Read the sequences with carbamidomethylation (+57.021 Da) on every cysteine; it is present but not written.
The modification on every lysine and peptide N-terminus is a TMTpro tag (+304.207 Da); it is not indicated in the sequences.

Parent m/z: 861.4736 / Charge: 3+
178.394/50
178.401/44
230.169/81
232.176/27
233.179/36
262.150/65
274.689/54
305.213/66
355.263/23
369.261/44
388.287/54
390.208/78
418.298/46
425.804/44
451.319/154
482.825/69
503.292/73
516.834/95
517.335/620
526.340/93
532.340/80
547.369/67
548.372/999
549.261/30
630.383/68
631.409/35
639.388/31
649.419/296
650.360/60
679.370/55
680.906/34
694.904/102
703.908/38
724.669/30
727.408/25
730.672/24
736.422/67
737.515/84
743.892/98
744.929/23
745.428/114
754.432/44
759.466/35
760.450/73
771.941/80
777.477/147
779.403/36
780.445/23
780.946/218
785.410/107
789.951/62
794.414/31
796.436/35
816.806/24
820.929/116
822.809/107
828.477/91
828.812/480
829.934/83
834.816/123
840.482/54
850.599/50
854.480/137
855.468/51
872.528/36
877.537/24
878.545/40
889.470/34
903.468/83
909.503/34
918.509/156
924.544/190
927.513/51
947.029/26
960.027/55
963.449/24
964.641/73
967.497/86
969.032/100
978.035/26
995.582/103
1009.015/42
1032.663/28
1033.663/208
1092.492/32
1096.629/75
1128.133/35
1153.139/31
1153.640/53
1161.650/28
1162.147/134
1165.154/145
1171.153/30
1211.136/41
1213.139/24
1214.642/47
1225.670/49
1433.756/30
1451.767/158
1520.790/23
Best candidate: KLNS[+79.9663]PEETAFQTPK
Estimated probability: 0.99
Could also be: none
Mods: phosphorylation on S4; Chemical formula: C94[13C]21H188N21[15N]6O36P; Calculated monoisotopic mass: 2581.3975 Da; Bond coverage: 12 of 13; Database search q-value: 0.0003; Measured neutral mass: 2581.399 Da; Residues the ladder does not order: P5-E6
Peak assignments: 548.372 is y2 | 517.335 is b4-H3PO4^2 | 828.812 is p-H3PO4^3 | 649.419 is y3 | 780.946 is b9-H3PO4^2 | 1033.663 is b4-H3PO4 | 924.544 is y5 | 1451.767 is y10 | 918.509 is b11-H3PO4^2 | 451.319 is y1 | 777.477 is y4 | 854.480 is b10-H3PO4^2 | 820.929 is b9-H2O^2 | 745.428 is b8-H3PO4^2 | 785.410 is b8-H2O^2 | 995.582 is y6 | 694.904 is b7-H3PO4^2 | 969.032 is b12-H3PO4^2 | 743.892 is b7^2 | 967.497 is b11^2 | 737.515 is b1 | 829.934 is b9^2 | 903.468 is b10^2 | 1096.629 is y7 | 760.450 is y4-NH3 | 964.641 is b3 | 482.825 is b3^2 | 630.383 is b6-H3PO4^2 | 305.213 is whole tag | 679.370 is b6^2 | 274.689 is y2^2 | 855.468 is p-H2O^3 | 850.599 is b2 | 1225.670 is y8 | 369.261 is b1^2 | 425.804 is b2^2 | 1009.015 is b12-H2O^2 | 759.466 is y4-H2O | 631.409 is y3-H2O | 794.414 is b8^2 | 1433.756 is y10-H2O | 1520.790 is y11-H3PO4

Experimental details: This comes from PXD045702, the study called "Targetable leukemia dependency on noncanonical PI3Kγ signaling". Sample organism: Homo sapiens. Sample conditions: extract: phosphopeptide enrichment (Fe-NTA). Digestion enzyme: trypsin. MS/MS on Orbitrap Fusion Lumos, fragmentation by HCD.